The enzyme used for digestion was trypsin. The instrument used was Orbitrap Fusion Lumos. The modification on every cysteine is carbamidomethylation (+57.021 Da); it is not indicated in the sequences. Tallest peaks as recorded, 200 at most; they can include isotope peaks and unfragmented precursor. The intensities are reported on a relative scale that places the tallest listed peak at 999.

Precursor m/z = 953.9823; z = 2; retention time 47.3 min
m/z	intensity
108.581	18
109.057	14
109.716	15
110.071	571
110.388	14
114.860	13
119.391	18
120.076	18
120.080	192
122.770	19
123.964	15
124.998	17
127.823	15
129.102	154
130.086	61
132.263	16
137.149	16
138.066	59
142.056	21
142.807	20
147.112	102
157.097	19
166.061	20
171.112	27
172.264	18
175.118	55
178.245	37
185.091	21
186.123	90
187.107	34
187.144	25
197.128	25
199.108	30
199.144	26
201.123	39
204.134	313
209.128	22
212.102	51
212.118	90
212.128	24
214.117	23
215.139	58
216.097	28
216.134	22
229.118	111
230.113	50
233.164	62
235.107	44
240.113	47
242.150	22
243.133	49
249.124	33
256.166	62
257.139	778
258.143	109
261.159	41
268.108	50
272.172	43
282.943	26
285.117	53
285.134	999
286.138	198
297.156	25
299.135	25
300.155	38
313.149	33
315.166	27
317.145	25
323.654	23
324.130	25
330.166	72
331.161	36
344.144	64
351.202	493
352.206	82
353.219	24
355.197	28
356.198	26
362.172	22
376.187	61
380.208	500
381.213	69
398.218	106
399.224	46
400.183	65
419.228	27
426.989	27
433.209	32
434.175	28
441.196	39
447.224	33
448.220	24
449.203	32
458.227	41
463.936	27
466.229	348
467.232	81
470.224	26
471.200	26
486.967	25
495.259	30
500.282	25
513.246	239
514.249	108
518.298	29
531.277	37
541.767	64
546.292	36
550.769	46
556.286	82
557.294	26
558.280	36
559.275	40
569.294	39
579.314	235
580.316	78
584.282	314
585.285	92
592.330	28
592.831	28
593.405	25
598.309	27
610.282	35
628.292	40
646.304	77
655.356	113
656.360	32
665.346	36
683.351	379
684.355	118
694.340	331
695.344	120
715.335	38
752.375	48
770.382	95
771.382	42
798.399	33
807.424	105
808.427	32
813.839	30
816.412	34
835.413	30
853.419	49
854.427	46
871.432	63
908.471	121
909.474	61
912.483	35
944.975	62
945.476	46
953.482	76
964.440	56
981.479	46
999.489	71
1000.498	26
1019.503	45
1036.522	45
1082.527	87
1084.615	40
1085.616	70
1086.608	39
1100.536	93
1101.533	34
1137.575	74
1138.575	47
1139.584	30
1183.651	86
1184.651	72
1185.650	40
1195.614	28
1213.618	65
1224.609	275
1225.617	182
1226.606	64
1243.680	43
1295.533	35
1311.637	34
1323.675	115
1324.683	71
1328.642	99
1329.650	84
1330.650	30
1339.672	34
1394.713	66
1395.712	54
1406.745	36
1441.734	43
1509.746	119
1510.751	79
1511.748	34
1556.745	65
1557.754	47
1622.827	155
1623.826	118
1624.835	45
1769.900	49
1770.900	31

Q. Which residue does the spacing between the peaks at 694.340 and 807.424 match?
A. The gap comes to 113.084. The residue that fits is leucine or isoleucine (L/I), residue mass 113.084.

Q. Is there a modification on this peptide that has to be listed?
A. No modifications to list.

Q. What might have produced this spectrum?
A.
1) HFLDAVSTQTIDIDFGK (almost certain, 99%)

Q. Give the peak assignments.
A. 147.11 = y1 | 204.13 = y2 | 351.20 = y3 | 466.23 = y4 | 579.31 = y5 | 694.34 = y6 | 807.42 = y7 | 908.47 = y8 | 1036.52 = y9 | 1137.58 = y10 | 569.29 = y10^2 | 1224.61 = y11 | 1323.68 = y12 | 1394.71 = y13 | 1509.75 = y14 | 1622.83 = y15 | 1769.90 = y16 | 285.13 = b2 | 398.22 = b3 | 513.25 = b4 | 584.28 = b5 | 683.35 = b6 | 770.38 = b7 | 871.43 = b8 | 999.49 = b9 | 1100.54 = b10 | 550.77 = b10^2 | 1213.62 = b11 | 1328.64 = b12 | 1441.73 = b13 | 1556.75 = b14 | 129.10 = y1-18 | 130.09 = y1-17 | 186.12 = y2-18 | 187.11 = y2-17 | 448.22 = y4-18 | 449.20 = y4-17 | 1019.50 = y9-17 | 380.21 = b3-18 | 665.35 = b6-18 | 752.38 = b7-18 | 853.42 = b8-18 | 981.48 = b9-18 | 1082.53 = b10-18 | 541.77 = b10-18^2 | 1195.61 = b11-18 | 598.31 = b11-18^2 | 257.14 = a2 | 556.29 = a5 | 655.36 = a6 | 944.98 = p-18^2 | 171.11 = int(AV) | 187.14 = int(TI-28) | 197.13 = int(TI-18) | 201.12 = int(LD-28) | 212.10 = int(TQ-18) | 215.14 = int(TI) | 229.12 = int(LD) | 230.11 = int(TQ) | 233.16 = int(FL-28) | 258.14 = int(AVS) | 261.16 = int(FL) | 286.14 = int(DAV) | 299.14 = int(STQ-18) | 300.16 = int(LDA) | 313.15 = int(TQT-18) | 317.15 = int(STQ) | 330.17 = int(TID) | 331.16 = int(TQT) | 344.14 = int(DID) | 376.19 = int(FLD) | 399.22 = int(LDAV) | 433.21 = int(IDFG) | 447.22 = int(FLDA) | 458.23 = int(QTID) | 110.07 = H immonium | 120.08 = F immonium | 352.21 = y3 iso1 | 381.21 = b3-18 iso1 | 467.23 = y4 iso1 | 514.25 = b4 iso1 | 557.29 = a5 iso1 | 580.32 = y5 iso1 | 585.29 = b5 iso1 | 656.36 = a6 iso1 | 684.36 = b6 iso1 | 695.34 = y6 iso1 | 771.38 = b7 iso1 | 808.43 = y7 iso1 | 854.43 = b8-18 iso1 | 909.47 = y8 iso1 | 945.48 = p-18^2 iso1 | 1000.50 = b9 iso1 | 1101.53 = b10 iso1 | 1138.58 = y10 iso1 | 1139.58 = y10 iso2 | 1225.62 = y11 iso1 | 1324.68 = y12 iso1 | 1329.65 = b12 iso1 | 1330.65 = b12 iso2 | 1395.71 = y13 iso1 | 1510.75 = y14 iso1 | 1511.75 = y14 iso2 | 1557.75 = b14 iso1 | 1623.83 = y15 iso1 | 1624.84 = y15 iso2 | 1770.90 = y16 iso1

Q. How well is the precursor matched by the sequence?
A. The m/z should be 953.9809 in theory, so the error is +1.5 ppm.

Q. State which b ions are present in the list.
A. b2, b3, b4, b5, b6, b7, b8, b9, b10, b11, b12, b13 and b14.

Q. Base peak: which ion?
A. m/z 285.134 is assigned as b2, that is, the first 2 residues (HF), charge 1+.